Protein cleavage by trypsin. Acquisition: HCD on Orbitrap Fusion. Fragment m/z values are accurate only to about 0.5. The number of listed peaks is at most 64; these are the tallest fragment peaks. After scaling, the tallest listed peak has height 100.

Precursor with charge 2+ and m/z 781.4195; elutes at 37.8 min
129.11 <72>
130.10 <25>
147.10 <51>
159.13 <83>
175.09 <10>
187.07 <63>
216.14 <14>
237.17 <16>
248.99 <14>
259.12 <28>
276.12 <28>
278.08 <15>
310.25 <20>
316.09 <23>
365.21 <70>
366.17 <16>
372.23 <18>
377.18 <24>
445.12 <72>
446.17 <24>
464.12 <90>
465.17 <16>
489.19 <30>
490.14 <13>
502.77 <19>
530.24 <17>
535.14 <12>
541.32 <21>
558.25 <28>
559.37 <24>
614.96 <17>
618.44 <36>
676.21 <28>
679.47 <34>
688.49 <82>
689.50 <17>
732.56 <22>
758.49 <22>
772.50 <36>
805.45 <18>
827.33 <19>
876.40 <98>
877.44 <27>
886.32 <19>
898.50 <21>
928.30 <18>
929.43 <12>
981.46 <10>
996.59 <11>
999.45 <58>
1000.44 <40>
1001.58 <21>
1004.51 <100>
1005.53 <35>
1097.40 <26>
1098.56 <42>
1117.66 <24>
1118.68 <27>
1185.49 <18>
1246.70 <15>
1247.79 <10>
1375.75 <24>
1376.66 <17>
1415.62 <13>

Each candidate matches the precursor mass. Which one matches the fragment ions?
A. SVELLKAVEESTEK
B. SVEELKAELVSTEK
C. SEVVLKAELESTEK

Choice B, SVEELKAELVSTEK.

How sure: 0.99
Fragment assignments:
| m/z | ion |
|---|---|
| 147.10 | y1 +K |
| 276.12 | y2 +E |
| 377.18 | y3 +T |
| 464.12 | y4 +S |
| 676.21 | y6 +LV |
| 805.45 | y7 +E |
| 876.40 | y8 +A |
| 1004.51 | y9 +K |
| 502.77 | y9^2+ |
| 1117.66 | y10 +L |
| 1246.70 | y11 +E |
| 1375.75 | y12 +E |
| 688.49 | y12^2+ |
| 187.07 | b2 +SV |
| 316.09 | b3 +E |
| 445.12 | b4 +E |
| 558.25 | b5 +L |
| 886.32 | b8 +KAE |
| 999.45 | b9 +L |
| 1098.56 | b10 +V |
| 1185.49 | b11 +S |
| 1415.62 | b13 +TE |
| 129.11 | y1-18 |
| 259.12 | y2-17 |
| 614.96 | y11-18^2+ |
| 679.47 | y12-18^2+ |
| 981.46 | b9-18 |
| 159.13 | a2 |
| 530.24 | a5 |
| 772.50 | prec-18^2+ |
| 465.17 | y4 isotope |
| 877.44 | y8 isotope |
| 1000.44 | b9 isotope |
| 1005.53 | y9 isotope |
| 1247.79 | y11 isotope |
| 1376.66 | y12 isotope |